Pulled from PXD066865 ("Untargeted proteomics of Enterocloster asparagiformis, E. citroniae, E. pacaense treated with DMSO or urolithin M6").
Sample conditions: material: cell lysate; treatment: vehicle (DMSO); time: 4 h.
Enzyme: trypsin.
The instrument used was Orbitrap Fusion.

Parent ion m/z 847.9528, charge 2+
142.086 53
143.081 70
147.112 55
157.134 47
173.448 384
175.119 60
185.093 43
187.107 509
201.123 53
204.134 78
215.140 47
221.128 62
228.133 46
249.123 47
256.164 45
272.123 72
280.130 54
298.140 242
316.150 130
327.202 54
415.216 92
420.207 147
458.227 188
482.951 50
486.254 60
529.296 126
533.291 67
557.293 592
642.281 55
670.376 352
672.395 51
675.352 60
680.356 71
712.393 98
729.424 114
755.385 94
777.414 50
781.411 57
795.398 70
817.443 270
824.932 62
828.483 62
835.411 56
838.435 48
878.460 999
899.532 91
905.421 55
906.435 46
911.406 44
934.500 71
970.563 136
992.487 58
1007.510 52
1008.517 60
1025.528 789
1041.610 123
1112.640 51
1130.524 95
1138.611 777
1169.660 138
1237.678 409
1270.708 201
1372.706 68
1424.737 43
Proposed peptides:
1. AAEK(cm)VLFPTFLSEGK, probability 0.75
Precursor neutral mass: 1693.891 Da
Peak identities: [(147.112, "y1"), (204.134, "y2"), (420.207, "y4"), (533.291, "y5"), (680.356, "y6"), (781.411, "y7"), (878.460, "y8"), (1025.528, "y9"), (1138.611, "y10"), (1237.678, "y11"), (712.393, "y12++"), (143.081, "b2"), (272.123, "b3"), (458.227, "b4"), (557.293, "b5"), (670.376, "b6"), (817.443, "b7"), (187.107, "y2-NH3"), (316.150, "y3-NH3"), (1007.510, "y9-H2O"), (529.296, "a5"), (201.123, "LS internal"), (221.128, "TF-CO internal"), (249.123, "TF internal"), (415.216, "EK(cm)V internal"), (486.254, "AEK(cm)V internal"), (1008.517, "y9-H2O isotope")]